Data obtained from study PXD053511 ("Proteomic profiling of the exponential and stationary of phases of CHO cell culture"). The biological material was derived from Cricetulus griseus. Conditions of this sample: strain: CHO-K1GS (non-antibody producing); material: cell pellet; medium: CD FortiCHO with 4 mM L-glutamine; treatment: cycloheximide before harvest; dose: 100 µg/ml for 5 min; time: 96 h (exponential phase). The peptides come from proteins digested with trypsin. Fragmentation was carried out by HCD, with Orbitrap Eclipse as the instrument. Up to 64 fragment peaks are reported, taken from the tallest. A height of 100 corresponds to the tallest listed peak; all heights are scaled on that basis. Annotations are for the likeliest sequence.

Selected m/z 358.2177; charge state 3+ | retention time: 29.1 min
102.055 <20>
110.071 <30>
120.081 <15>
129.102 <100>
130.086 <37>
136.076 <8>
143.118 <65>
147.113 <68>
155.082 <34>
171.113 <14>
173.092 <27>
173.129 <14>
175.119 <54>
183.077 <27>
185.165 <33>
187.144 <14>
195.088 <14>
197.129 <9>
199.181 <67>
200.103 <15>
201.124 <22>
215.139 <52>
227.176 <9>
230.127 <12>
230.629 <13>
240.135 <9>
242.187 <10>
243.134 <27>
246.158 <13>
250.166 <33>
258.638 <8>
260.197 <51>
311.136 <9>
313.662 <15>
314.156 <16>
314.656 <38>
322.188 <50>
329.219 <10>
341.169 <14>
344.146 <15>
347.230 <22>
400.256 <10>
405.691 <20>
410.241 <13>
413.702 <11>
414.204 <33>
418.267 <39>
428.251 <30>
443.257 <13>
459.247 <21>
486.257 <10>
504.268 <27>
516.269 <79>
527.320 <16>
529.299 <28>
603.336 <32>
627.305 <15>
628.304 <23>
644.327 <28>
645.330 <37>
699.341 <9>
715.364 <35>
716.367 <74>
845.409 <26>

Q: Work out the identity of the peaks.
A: 147.113: y1, 260.197: y2, 347.230: y3, 418.267: y4, 171.113: b2, 428.251: b4, 527.320: b5, 129.102: y1-H2O, 130.086: y1-NH3, 242.187: y2-H2O, 329.219: y3-H2O, 400.256: y4-H2O, 201.124: y4-NH3++, 529.299: y5-NH3, 443.257: y8-NH3++, 410.241: b4-H2O, 143.118: a2, 102.055: immonium E

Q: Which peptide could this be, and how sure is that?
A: GLKEVQASLK (confidence 0.99)

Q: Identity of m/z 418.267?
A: m/z 418.267 is assigned as y4, that is, the last 4 residues (ASLK), charge 1+.

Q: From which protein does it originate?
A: Cytoskeleton-associated protein 4 isoform X2 (Ckap4, A0A9J7F639), residues 272 to 281 (other genes whose proteins hold it: 1).

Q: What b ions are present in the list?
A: b2, b4 and b5.

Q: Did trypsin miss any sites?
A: Yes: after K3 (1 in all).